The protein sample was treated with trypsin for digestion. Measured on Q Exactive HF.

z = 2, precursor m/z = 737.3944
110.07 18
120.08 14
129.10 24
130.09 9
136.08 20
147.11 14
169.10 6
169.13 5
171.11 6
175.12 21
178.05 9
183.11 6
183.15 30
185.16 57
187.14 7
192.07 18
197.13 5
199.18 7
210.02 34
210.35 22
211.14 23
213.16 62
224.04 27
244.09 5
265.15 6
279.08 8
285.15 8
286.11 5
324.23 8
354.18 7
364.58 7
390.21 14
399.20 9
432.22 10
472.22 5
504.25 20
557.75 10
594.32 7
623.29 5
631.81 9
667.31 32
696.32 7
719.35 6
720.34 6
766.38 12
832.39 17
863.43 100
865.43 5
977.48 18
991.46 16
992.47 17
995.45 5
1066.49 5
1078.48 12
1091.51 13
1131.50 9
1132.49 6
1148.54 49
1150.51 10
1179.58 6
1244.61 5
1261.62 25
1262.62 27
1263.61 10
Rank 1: IVIGNNPVYNGSAR
Assignment confidence: 99%
Runners-up: none close
Modifications: none
Stretches of unproven order: I1-V2, G11-A13
Annotated peaks: 175.12 = y1 | 390.21 = y4 | 504.25 = y5 | 667.31 = y6 | 766.38 = y7 | 863.43 = y8 | 432.22 = y8^2 | 977.48 = y9 | 1091.51 = y10 | 1148.54 = y11 | 1261.62 = y12 | 213.16 = b2 | 1131.50 = y11-NH3 | 1244.61 = y12-NH3 | 594.32 = b6-NH3 | 185.16 = a2 | 169.13 = internal PV-CO | 171.11 = internal IG | 197.13 = internal PV | 285.15 = internal IGN | 286.11 = internal GNN | 399.20 = internal IGNN | 136.08 = imm. Y | 1262.62 = y12 13C